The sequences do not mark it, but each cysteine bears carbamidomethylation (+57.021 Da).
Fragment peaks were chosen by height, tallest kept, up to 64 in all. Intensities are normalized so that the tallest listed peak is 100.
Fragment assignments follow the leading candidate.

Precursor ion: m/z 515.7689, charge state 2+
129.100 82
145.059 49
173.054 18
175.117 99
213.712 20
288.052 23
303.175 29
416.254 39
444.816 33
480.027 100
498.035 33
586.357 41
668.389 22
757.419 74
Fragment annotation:
- y1 +R, 175.117
- y2 +Q, 303.175
- y3 +L, 416.254
- y5 +AV, 586.357
- y7 +GN, 757.419
- b2 +SG, 145.059
Candidate: SGEGNAVLQR, probability 0.99
Elemental formula: C41H71N15O16
Matched intensity: 50%
Bond coverage: 6 of 9
Observed mass: 1029.523 Da

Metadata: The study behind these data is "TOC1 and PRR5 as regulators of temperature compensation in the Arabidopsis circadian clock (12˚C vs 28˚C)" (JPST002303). The analysed material came from Arabidopsis thaliana. Cleaved with trypsin. MS/MS on Orbitrap Exploris 480, fragmentation by HCD.